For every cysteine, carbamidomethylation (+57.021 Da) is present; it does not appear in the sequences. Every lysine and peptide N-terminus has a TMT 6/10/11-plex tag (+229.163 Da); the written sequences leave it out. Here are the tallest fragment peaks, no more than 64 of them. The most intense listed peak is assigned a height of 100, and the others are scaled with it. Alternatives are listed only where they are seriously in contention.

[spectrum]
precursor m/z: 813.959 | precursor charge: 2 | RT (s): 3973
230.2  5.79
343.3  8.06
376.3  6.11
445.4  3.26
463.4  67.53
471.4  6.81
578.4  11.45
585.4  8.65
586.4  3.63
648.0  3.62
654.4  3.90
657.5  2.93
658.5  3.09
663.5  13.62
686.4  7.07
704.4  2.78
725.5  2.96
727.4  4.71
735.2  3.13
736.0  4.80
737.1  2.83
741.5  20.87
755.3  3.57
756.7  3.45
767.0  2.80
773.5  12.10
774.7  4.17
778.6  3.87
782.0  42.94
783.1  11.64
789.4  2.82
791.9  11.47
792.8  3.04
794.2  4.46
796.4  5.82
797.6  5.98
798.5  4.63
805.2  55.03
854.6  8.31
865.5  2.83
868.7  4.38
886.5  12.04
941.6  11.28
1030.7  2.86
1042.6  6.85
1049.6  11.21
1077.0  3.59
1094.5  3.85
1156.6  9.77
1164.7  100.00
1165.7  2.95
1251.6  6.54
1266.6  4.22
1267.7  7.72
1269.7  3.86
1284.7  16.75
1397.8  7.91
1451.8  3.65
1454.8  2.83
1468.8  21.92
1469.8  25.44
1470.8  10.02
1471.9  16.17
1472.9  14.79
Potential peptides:
- LQNTSLYDSK [high]
Monoisotopic mass: 1625.9030 Da | Intensity explained: 60% | Organism: Homo sapiens
Matched peaks:
343.3,b1
376.3,y1
445.4,y2-H2O
463.4,y2
471.4,b2
578.4,y3
585.4,b3
586.4,b3 iso1
658.5,a4
686.4,b4
741.5,y4
773.5,b5
805.2,parent-H2O++
854.6,y5
868.7,b6-H2O
886.5,b6
941.6,y6
1042.6,y7
1049.6,b7
1156.6,y8
1164.7,b8
1165.7,b8 iso1
1251.6,b9
1266.6,y9-H2O
1267.7,y9-NH3
1284.7,y9

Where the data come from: The specimen is from Homo sapiens. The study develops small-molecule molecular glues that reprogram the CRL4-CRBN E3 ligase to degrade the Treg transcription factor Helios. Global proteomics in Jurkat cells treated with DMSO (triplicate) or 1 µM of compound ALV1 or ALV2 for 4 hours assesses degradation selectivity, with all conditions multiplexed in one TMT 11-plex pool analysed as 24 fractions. Experimental condition: run type: fraction series; strain: Jurkat; material: cells; health: T-cell acute lymphoblastic leukemia cell line; time: 4 hours; tmt channels: vehicle (DMSO) x3, ALV1 1 µM, ALV2 1 µM; fraction: 17. Digestion was done with trypsin. Setup: Orbitrap Fusion Lumos, CID. The fragment scans are low resolution (about ±0.5 m/z).